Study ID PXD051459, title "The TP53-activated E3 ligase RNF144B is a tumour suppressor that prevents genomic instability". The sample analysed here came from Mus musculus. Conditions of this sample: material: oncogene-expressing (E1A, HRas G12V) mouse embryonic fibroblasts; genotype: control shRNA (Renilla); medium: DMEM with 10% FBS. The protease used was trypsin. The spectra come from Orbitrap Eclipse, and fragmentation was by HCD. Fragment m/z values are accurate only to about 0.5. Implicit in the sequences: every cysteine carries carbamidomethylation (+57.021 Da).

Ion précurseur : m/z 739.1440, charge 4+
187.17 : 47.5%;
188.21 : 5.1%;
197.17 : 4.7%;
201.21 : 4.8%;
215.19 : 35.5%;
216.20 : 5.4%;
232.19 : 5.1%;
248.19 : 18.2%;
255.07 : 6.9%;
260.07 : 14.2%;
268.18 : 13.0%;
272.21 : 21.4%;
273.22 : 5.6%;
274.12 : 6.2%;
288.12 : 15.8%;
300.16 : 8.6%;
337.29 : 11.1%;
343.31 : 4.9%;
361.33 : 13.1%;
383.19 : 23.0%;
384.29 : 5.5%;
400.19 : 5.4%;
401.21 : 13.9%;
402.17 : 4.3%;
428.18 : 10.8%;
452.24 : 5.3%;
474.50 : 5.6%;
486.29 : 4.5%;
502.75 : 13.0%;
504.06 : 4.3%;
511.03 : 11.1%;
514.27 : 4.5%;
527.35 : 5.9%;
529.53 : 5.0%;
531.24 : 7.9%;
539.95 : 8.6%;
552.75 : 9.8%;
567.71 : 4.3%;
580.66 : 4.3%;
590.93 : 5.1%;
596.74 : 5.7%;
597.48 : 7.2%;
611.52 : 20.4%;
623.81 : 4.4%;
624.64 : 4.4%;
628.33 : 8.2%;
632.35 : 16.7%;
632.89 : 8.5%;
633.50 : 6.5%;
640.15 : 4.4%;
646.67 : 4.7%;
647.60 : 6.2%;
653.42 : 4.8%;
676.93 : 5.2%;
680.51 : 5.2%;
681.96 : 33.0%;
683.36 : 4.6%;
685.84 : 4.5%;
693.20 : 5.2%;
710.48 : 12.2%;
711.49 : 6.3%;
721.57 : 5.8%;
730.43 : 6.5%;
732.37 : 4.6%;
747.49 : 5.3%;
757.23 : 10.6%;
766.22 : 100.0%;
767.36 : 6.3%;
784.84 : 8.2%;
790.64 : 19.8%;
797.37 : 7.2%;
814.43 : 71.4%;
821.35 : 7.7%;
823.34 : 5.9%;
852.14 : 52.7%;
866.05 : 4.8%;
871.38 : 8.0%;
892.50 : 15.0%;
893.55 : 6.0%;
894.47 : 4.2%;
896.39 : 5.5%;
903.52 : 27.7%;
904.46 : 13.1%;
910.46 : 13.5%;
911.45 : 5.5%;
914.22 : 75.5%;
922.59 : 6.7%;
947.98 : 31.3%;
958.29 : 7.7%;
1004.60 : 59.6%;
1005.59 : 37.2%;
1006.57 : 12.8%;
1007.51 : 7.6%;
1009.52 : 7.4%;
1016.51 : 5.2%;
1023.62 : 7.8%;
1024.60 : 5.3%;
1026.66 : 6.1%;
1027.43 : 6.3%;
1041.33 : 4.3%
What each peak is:
248.19	y2
361.33	y3
611.52	y5
903.52	y7
1004.60	y8
502.75	y8(2+)
632.35	y10(2+)
681.96	y11(2+)
766.22	y13(2+)
511.03	y13(3+)
866.05	y15(2+)
922.59	y16(2+)
790.64	y21(3+)
814.43	y22(3+)
852.14	y23(3+)
947.98	y25(3+)
215.19	b2
401.21	b3
514.27	b4
343.31	y3-H2O
197.17	b2-H2O
383.19	b3-H2O
187.17	a2
384.29	b3-H2O isotope
402.17	b3 isotope
904.46	y7 isotope
1005.59	y8 isotope
Best candidate: ITWLAESTHALSIPAVCVTYEHLITK
Match confidence: confident, 99%
Molecular formula: C135H213N33O39S
Explained intensity: 54%
Bond coverage: 15 of 25
From protein: Bifunctional glutamate/proline--tRNA ligase (Eprs1, Q8CGC7)
Residues: 607-632
Taxon: Mus musculus